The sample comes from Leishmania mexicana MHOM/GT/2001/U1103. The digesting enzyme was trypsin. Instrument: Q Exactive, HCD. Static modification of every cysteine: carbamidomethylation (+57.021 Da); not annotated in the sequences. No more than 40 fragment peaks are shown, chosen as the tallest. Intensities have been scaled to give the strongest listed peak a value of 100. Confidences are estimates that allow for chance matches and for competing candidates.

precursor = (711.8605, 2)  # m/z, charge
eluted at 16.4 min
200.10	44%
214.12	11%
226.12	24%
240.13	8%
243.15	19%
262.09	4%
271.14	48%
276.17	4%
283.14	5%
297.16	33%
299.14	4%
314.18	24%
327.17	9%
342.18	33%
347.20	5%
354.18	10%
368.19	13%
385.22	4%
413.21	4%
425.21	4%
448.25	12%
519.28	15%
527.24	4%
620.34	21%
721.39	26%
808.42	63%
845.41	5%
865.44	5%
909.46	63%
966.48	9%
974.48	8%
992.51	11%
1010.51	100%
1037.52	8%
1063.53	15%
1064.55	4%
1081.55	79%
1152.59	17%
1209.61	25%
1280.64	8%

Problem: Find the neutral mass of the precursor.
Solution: In daltons, 1421.706, from (m/z − 1.00728) × 2.

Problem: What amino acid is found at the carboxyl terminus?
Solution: The residue is arginine (R).

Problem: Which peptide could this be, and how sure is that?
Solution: AAAGAATTSTTATATR
ID confidence: 99%

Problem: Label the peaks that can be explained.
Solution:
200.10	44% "int. AAG"
214.12	11% "b3+"
226.12	24% "?"
240.13	8% "?"
243.15	19% "a4+"
262.09	4% "?"
271.14	48% "b4+"
276.17	4% "y2+"
283.14	5% "?"
297.16	33% "?"
299.14	4% "?"
314.18	24% "a5+"
327.17	9% "?"
342.18	33% "b5+"
347.20	5% "y3+"
354.18	10% "?"
368.19	13% "?"
385.22	4% "a6+"
413.21	4% "b6+"
425.21	4% "?"
448.25	12% "y4+"
519.28	15% "y5+"
527.24	4% "?"
620.34	21% "y6+"
721.39	26% "y7+"
808.42	63% "y8+"
845.41	5% "?"
865.44	5% "?"
909.46	63% "y9+"
966.48	9% "?"
974.48	8% "?"
992.51	11% "y10-H2O+"
1010.51	100% "y10+"
1037.52	8% "?"
1063.53	15% "y11-H2O+"
1064.55	4% "?"
1081.55	79% "y11+"
1152.59	17% "y12+"
1209.61	25% "y13+"
1280.64	8% "y14+"

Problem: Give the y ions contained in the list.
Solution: y2, y3, y4, y5, y6, y7, y8, y9, y10, y11, y12, y13 and y14.

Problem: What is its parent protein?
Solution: Replication factor C, subunit 1 (LMXM_24_0990, E9AWU0), residues 563 to 578.

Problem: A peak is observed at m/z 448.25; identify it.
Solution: The ion y4+ gives the peak at m/z 448.25; it corresponds to the last 4 residues (TATR), charge 1+.

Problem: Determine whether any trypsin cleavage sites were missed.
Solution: There are none.